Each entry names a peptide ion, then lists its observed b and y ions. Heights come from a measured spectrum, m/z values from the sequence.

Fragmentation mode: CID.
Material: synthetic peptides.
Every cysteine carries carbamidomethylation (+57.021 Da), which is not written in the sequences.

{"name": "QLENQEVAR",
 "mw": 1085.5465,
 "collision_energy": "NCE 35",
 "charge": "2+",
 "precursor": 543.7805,
 "peakList": [[175.119, 0.13, "y1"], [242.150, 0.11, "b2"], [246.156, 1.00, "y2"], [301.666, 0.01, "y5^2+"], [345.224, 0.56, "y3"], [358.688, 0.10, "y6^2+"], [371.193, 0.06, "b3"], [423.209, 0.20, "y7^2+"], [474.267, 0.68, "y4"], [479.751, 0.05, "y8^2+"], [485.235, 0.06, "b4"], [602.326, 0.31, "y5"], [613.294, 0.02, "b5"], [716.369, 0.45, "y6"], [742.337, 0.03, "b6"], [841.405, 0.05, "b7"], [845.411, 0.48, "y7"], [912.442, 0.03, "b8"], [958.495, 0.03, "y8"]]}

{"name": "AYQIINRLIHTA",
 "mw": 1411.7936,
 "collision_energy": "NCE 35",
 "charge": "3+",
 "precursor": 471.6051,
 "peakList": [[191.103, 0.01, "y2"], [221.126, 0.01, "y4^2+"], [235.108, 0.17, "b2"], [328.162, 0.03, "y3"], [355.719, 0.02, "y6^2+"], [363.166, 0.11, "b3"], [412.741, 0.12, "y7^2+"], [430.243, 0.06, "b7^2+"], [441.246, 0.05, "y4"], [469.283, 0.01, "y8^2+"], [476.250, 0.01, "b4"], [486.785, 0.03, "b8^2+"], [525.825, 0.39, "y9^2+"], [543.327, 0.01, "b9^2+"], [554.330, 0.05, "y5"], [589.854, 1.00, "y10^2+"], [611.856, 0.02, "b10^2+"], [662.380, 0.02, "b11^2+"], [671.385, 0.03, "y11^2+"], [703.377, 0.01, "b6"], [710.431, 0.01, "y6"], [824.474, 0.01, "y7"], [859.478, 0.01, "b7"], [937.558, 0.01, "y8"], [972.562, 0.01, "b8"], [1085.647, 0.01, "b9"]]}

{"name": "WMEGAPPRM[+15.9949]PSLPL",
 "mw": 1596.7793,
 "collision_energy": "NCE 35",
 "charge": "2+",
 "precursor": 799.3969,
 "peakList": [[229.155, 0.08, "y2"], [318.127, 0.04, "b2"], [342.239, 0.03, "y3"], [415.234, 0.01, "y7^2+"], [429.271, 0.01, "y4"], [447.170, 0.03, "b3"], [463.221, 0.01, "b8^2+"], [504.191, 0.01, "b4"], [512.286, 0.12, "y9^2+"], [526.324, 0.05, "y5"], [536.739, 0.01, "b9^2+"], [575.228, 0.23, "b5"], [576.316, 0.08, "y11^2+"], [585.265, 0.01, "b10^2+"], [628.781, 0.02, "b11^2+"], [640.837, 0.04, "y12^2+"], [672.281, 0.02, "b6"], [673.359, 0.04, "y6"], [685.323, 0.49, "b12^2+"], [706.357, 0.03, "y13^2+"], [733.850, 0.11, "b13^2+"], [769.334, 0.03, "b7"], [829.460, 0.02, "y7"], [925.435, 0.03, "b8"], [926.513, 0.06, "y8"], [1023.566, 1.00, "y9"], [1072.470, 0.08, "b9"], [1094.603, 0.02, "y10"], [1151.624, 0.06, "y11"], [1169.523, 0.01, "b10"], [1256.555, 0.04, "b11"], [1280.667, 0.06, "y12"], [1369.639, 0.60, "b12"], [1411.707, 0.01, "y13"], [1466.692, 0.01, "b13"]]}

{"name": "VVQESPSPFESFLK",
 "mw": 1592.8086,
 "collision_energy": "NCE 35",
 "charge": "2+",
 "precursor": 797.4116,
 "peakList": [[260.197, 0.01, "y2"], [327.203, 0.07, "b3"], [407.265, 0.01, "y3"], [434.234, 0.01, "y7^2+"], [456.245, 0.07, "b4"], [477.750, 0.01, "y8^2+"], [494.297, 0.06, "y4"], [526.277, 0.07, "y9^2+"], [543.277, 0.20, "b5"], [569.793, 0.02, "y10^2+"], [623.340, 0.03, "y5"], [634.314, 0.01, "y11^2+"], [640.330, 0.01, "b6"], [698.343, 0.40, "y12^2+"], [727.362, 0.06, "b7"], [747.877, 0.03, "y13^2+"], [770.408, 0.01, "y6"], [824.415, 0.01, "b8"], [867.461, 0.21, "y7"], [954.493, 0.06, "y8"], [971.483, 0.01, "b9"], [1051.546, 1.00, "y9"], [1100.526, 0.04, "b10"], [1138.578, 0.35, "y10"], [1187.558, 0.01, "b11"], [1267.620, 0.19, "y11"], [1334.626, 0.02, "b12"], [1395.679, 0.04, "y12"], [1447.710, 0.04, "b13"], [1494.747, 0.01, "y13"]]}

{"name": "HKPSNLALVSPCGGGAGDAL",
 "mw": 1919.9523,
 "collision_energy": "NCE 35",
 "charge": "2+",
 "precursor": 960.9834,
 "peakList": [[318.166, 0.01, "y3"], [363.214, 0.01, "b3"], [375.187, 0.01, "y4"], [446.225, 0.01, "y5"], [450.246, 0.01, "b4"], [503.246, 0.03, "y6"], [524.301, 0.01, "b10^2+"], [560.267, 0.03, "y7"], [564.289, 0.02, "b5"], [617.289, 0.08, "y8"], [677.373, 0.10, "b6"], [681.353, 0.01, "b13^2+"], [709.864, 0.02, "b14^2+"], [738.375, 0.08, "b15^2+"], [748.410, 0.22, "b7"], [773.893, 0.13, "b16^2+"], [777.320, 0.08, "y9"], [802.404, 0.10, "b17^2+"], [859.918, 0.72, "b18^2+"], [861.494, 0.35, "b8"], [874.372, 1.00, "y10"], [892.454, 0.04, "y19^2+"], [895.436, 0.39, "b19^2+"], [960.562, 0.01, "b9"], [961.404, 0.01, "y11"], [1047.595, 0.72, "b10"], [1060.473, 0.19, "y12"], [1144.647, 0.03, "b11"], [1173.557, 0.16, "y13"], [1244.594, 0.09, "y14"], [1304.678, 0.06, "b12"], [1357.678, 0.02, "y15"], [1361.699, 0.06, "b13"], [1418.721, 0.06, "b14"], [1471.721, 0.01, "y16"], [1475.742, 0.03, "b15"], [1546.779, 0.01, "b16"], [1603.801, 0.01, "b17"], [1655.806, 0.31, "y18"], [1718.828, 0.01, "b18"], [1783.901, 0.01, "y19"], [1789.865, 0.01, "b19"]]}

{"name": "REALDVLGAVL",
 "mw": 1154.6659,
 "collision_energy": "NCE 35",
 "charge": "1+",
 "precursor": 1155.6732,
 "peakList": [[470.272, 0.06, "b4"], [571.381, 0.01, "y6"], [585.299, 1.00, "b5"], [684.367, 0.06, "b6"], [686.408, 0.01, "y7"], [797.452, 0.07, "b7"], [854.473, 0.06, "b8"], [870.529, 0.01, "y9"], [925.510, 0.17, "b9"], [999.572, 0.03, "y10"], [1024.579, 0.85, "b10"]]}

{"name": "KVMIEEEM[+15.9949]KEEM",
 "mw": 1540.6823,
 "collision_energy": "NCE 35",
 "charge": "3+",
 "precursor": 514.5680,
 "peakList": [[150.058, 0.02, "y1"], [180.109, 0.01, "b3^2+"], [228.171, 0.01, "b2"], [279.101, 0.02, "y2"], [301.173, 0.02, "b5^2+"], [342.141, 0.02, "y5^2+"], [359.211, 0.03, "b3"], [365.694, 0.03, "b6^2+"], [406.662, 0.04, "y6^2+"], [408.144, 0.04, "y3"], [430.215, 0.05, "b7^2+"], [471.183, 0.06, "y7^2+"], [472.295, 0.14, "b4"], [535.704, 0.03, "y8^2+"], [536.238, 0.05, "y4"], [567.780, 0.05, "b9^2+"], [592.247, 0.02, "y9^2+"], [601.338, 0.05, "b5"], [632.302, 0.17, "b10^2+"], [657.767, 0.02, "y10^2+"], [683.274, 0.05, "y5"], [696.823, 1.00, "b11^2+"], [707.301, 0.06, "y11^2+"], [730.380, 0.03, "b6"], [812.316, 0.02, "y6"], [859.423, 0.01, "b7"], [941.359, 0.01, "y7"], [1006.458, 0.01, "b8"], [1070.402, 0.01, "y8"], [1183.486, 0.01, "y9"]]}

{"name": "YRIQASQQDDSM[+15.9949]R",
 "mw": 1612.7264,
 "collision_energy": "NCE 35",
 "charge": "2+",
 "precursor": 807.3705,
 "peakList": [[320.172, 0.05, "b2"], [322.154, 0.01, "y2"], [409.186, 0.29, "y3"], [433.256, 0.01, "b3"], [448.182, 0.01, "y7^2+"], [524.213, 0.31, "y4"], [527.217, 0.01, "y9^2+"], [561.314, 0.06, "b4"], [591.246, 0.01, "y10^2+"], [632.352, 0.05, "b5"], [639.240, 0.02, "y5"], [646.797, 0.01, "b11^2+"], [719.383, 0.04, "b6"], [720.315, 0.01, "b12^2+"], [725.839, 0.01, "y12^2+"], [767.299, 0.13, "y6"], [847.442, 0.04, "b7"], [895.357, 0.02, "y7"], [975.501, 0.05, "b8"], [982.389, 0.04, "y8"], [1053.427, 0.06, "y9"], [1090.528, 0.86, "b9"], [1181.485, 0.02, "y10"], [1205.555, 1.00, "b10"], [1292.587, 0.03, "b11"], [1294.569, 0.04, "y11"], [1439.622, 0.04, "b12"]]}

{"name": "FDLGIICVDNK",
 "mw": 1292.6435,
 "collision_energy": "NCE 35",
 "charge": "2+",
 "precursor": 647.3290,
 "peakList": [[261.156, 0.07, "y2"], [263.103, 0.07, "b2"], [318.145, 0.01, "y5^2+"], [374.687, 0.01, "y6^2+"], [376.183, 0.16, "y3"], [376.187, 0.16, "b3"], [431.229, 0.01, "y7^2+"], [433.208, 0.09, "b4"], [475.251, 0.07, "y4"], [516.281, 0.27, "y9^2+"], [546.292, 0.45, "b5"], [573.795, 0.01, "y10^2+"], [635.282, 0.42, "y5"], [659.376, 0.12, "b6"], [748.366, 1.00, "y6"], [819.407, 0.05, "b7"], [861.450, 0.12, "y7"], [918.471, 0.42, "y8"], [918.475, 0.42, "b8"], [1031.555, 0.14, "y9"], [1033.502, 0.11, "b9"], [1146.582, 0.02, "y10"], [1147.545, 0.03, "b10"]]}

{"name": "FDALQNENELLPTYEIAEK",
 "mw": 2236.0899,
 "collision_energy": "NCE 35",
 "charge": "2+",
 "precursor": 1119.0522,
 "peakList": [[334.140, 0.01, "b3"], [347.193, 0.01, "y3"], [447.224, 0.01, "b4"], [460.277, 0.01, "y4"], [575.282, 0.01, "b5"], [588.829, 0.01, "y10^2+"], [589.319, 0.04, "y5"], [653.350, 0.01, "y11^2+"], [689.325, 0.01, "b6"], [710.372, 0.01, "y12^2+"], [752.383, 0.02, "y6"], [818.368, 0.03, "b7"], [853.430, 0.01, "y7"], [895.944, 0.03, "y15^2+"], [932.411, 0.04, "b8"], [950.483, 1.00, "y8"], [952.486, 0.03, "y16^2+"], [1045.518, 0.03, "y18^2+"], [1061.453, 0.04, "b9"], [1063.567, 0.28, "y9"], [1174.537, 0.08, "b10"], [1176.651, 0.13, "y10"], [1287.622, 0.29, "b11"], [1305.694, 0.05, "y11"], [1384.674, 0.01, "b12"], [1419.737, 0.09, "y12"], [1485.722, 0.01, "b13"], [1548.779, 0.04, "y13"], [1648.785, 0.02, "b14"], [1662.822, 0.08, "y14"], [1777.828, 0.01, "b15"], [1790.881, 0.01, "y15"], [1890.912, 0.02, "b16"], [1961.949, 0.01, "b17"]]}